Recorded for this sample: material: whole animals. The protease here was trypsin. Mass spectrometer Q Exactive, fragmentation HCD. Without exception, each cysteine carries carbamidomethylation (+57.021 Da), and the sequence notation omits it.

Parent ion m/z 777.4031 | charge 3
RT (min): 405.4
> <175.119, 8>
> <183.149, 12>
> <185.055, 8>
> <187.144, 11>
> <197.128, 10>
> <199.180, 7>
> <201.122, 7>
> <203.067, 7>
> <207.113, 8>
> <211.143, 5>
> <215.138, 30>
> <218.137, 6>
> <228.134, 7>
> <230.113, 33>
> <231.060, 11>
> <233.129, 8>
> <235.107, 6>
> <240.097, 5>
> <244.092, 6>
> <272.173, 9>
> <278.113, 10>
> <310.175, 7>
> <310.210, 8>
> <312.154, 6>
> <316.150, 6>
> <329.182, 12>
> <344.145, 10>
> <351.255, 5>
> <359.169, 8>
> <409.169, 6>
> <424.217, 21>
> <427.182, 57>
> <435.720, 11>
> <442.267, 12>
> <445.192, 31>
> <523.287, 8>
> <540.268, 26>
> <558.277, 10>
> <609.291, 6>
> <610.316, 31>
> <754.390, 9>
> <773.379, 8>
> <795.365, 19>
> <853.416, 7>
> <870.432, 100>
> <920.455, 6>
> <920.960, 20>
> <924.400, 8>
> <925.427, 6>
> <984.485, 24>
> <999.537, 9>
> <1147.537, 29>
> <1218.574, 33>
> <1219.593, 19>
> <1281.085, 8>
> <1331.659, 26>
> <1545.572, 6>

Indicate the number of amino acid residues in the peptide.
20 residues long.

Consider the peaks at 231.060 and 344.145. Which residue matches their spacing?
Peak-to-peak difference 113.085; matches leucine or isoleucine (L/I), residue mass 113.084.

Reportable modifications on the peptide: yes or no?
Modifications to report: none.

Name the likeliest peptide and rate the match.
DDITLLTQVLAYNPYSVNYK (prob. 99%)

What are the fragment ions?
{"y(7)": 870.43, "b(4)-H2O": 427.18, "int TQ": 230.11, "y(10)": 1218.57, "b(4)": 445.19, "y(5)": 610.32, "int IT": 215.14, "y(9)": 1147.54, "b(5)-H2O": 540.27, "y(11)": 1331.66, "y(8)": 984.49, "y(3)": 424.22, "int TQV": 329.18, "int LTQV": 442.27, "y(7)^2+": 435.72, "int IT-CO": 187.14, "b(2)": 231.06, "int YN": 278.11, "int IT-H2O": 197.13, "b(5)": 558.28, "b(3)": 344.15, "b(9)": 999.54, "b(7)-H2O": 754.39, "y(4)": 523.29, "int AY-CO": 207.11, "y(6)": 773.38, "int QV": 228.13, "y(2)": 310.18, "a(2)": 203.07, "a(3)": 316.15, "int AY": 235.11}

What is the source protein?
Myb-like domain-containing protein (TRIADDRAFT_51630, B3RK55, Trichoplax adhaerens), residues 30 to 49.

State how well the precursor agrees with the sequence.
Calculated m/z: 777.4020; error: +1.4 ppm.

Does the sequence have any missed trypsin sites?
None.